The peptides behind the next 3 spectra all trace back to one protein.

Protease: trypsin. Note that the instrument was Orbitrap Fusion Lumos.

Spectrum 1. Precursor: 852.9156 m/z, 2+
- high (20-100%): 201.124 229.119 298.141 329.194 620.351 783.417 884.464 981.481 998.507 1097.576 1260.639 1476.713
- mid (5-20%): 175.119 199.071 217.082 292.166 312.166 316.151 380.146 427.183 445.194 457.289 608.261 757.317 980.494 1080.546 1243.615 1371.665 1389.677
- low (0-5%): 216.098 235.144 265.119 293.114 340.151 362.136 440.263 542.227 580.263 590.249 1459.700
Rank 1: DLSEYVNTYYKPGR (confidence 99%)
Explained peaks: 175.119: y1, 199.071: internal SE-H2O, 201.124: a2, 216.098: internal NT, 217.082: internal SE, 229.119: b2, 265.119: internal TY, 292.166: internal YK, 293.114: internal EY, 298.141: b3-H2O, 312.166: y3-NH3, 316.151: b3, 329.194: y3, 362.136: internal SEY-H2O, 380.146: internal SEY, 427.183: b4-H2O, 440.263: y4-NH3, 445.194: b4, 457.289: y4, 542.227: internal NTYY, 580.263: a5, 590.249: b5-H2O, 608.261: b5, 620.351: y5, 783.417: y6, 884.464: y7, 980.494: y8-H2O, 981.481: y8-NH3, 998.507: y8, 1080.546: y9-NH3, 1097.576: y9, 1243.615: y10-NH3, 1260.639: y10, 1371.665: y11-H2O, 1389.677: y11, 1459.700: y12-NH3, 1476.713: y12

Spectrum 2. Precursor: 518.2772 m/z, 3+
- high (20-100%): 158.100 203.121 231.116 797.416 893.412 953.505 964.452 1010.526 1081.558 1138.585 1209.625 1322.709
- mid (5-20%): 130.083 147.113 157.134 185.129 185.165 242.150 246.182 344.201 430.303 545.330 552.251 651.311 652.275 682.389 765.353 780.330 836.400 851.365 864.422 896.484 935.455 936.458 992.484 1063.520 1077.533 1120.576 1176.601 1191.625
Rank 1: MVLAGAGGVDHDALVK (confidence 99%)
Explained peaks: 147.113: y1, 157.134: internal LA-CO, 185.129: internal LA, 203.121: a2, 231.116: b2, 242.150: internal LAG, 246.182: y2, 344.201: b3, 430.303: y4, 545.330: y5, 682.389: y6, 797.416: y7, 896.484: y8, 953.505: y9, 1010.526: y10, 1081.558: y11, 1120.576: y12-H2O, 1138.585: y12, 1209.625: y13, 1322.709: y14

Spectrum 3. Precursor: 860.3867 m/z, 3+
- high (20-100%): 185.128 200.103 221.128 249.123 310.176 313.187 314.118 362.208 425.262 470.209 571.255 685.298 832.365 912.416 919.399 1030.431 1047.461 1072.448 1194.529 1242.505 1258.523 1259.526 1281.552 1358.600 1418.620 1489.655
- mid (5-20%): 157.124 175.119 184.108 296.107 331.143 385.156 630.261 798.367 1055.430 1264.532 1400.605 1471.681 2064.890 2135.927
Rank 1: LAQMAAQDNFAHSFQSFNTC[Carbamidomethyl]YK (confidence 99%)
Explained peaks: 185.128: b2, 200.103: internal AQ, 310.176: y2, 313.187: b3, 331.143: internal AQM, 470.209: y3, 571.255: y4, 685.298: y5, 832.365: y6, 919.399: y7, 1030.431: y8-NH3, 1047.461: y8, 1194.529: y9, 1264.532: y10-NH3, 1281.552: y10, 1400.605: y11-H2O, 1418.620: y11, 1489.655: y12, 2064.890: y17, 2135.927: y18

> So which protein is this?
Mitochondrial-processing peptidase subunit beta (g.26414, A0A1B6GLP2, Cuerna arida).

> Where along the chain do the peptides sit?
DLSEYVNTYYKPGR (210-223), MVLAGAGGVDHDALVK (224-239), LAQMAAQDNFAHSFQSFNTCYK (321-342).

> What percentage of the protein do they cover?
52 of 473 residues, which is 11%.